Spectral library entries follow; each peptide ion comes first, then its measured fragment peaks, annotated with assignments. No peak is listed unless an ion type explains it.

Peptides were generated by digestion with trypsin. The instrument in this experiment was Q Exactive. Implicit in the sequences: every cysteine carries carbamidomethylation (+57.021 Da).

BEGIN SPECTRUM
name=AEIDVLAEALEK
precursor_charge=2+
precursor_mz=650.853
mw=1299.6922
102.055	20.6 imm. E
129.103	51.7 y1-H2O
147.114	21.0 y1
173.093	52.0 a2
201.088	100.0 b2
201.125	13.0 int(ID-CO)
229.119	19.8 int(ID)
314.172	13.8 b3
328.188	13.5 int(IDV)
389.241	10.0 y3
429.200	20.0 b4
460.277	14.5 y4
589.319	15.0 y5
660.360	40.1 y6
773.442	56.7 y7
872.507	25.1 y8
987.540	56.4 y9
1100.624	27.0 y10
END SPECTRUM
Confidence: secure

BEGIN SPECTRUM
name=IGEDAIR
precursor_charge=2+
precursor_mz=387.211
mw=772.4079
86.097	100.0 imm. L/I
102.056	2.2 imm. E
143.119	3.7 a2
171.114	7.5 b2
175.120	6.5 y1
187.073	1.2 int(GE)
271.178	1.2 y2-NH3
288.204	1.2 y2
359.242	7.9 y3
373.137	1.5 int(GEDA)
474.270	6.4 y4
603.313	7.8 y5
642.324	1.1 y6-H2O
660.335	38.8 y6
END SPECTRUM
Confidence: secure

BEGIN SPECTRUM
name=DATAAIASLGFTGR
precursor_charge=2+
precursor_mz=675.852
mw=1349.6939
120.081	37.1 imm. F
173.093	8.8 int(AT)
175.120	18.3 y1
187.073	20.5 b2
201.125	8.9 int(SL)
226.120	8.3 int(ATA-H2O)
244.132	6.7 int(ATA)
270.110	27.8 b3-H2O
288.121	17.1 b3
341.149	39.7 b4-H2O
359.158	25.4 b4
412.184	18.2 b5-H2O
430.197	43.8 b5
480.256	7.4 y4
537.280	46.7 y5
650.362	18.5 y6
737.401	61.5 y7
808.435	100.0 y8
921.525	66.1 y9
992.559	45.9 y10
1063.582	21.6 y11
END SPECTRUM
Confidence: secure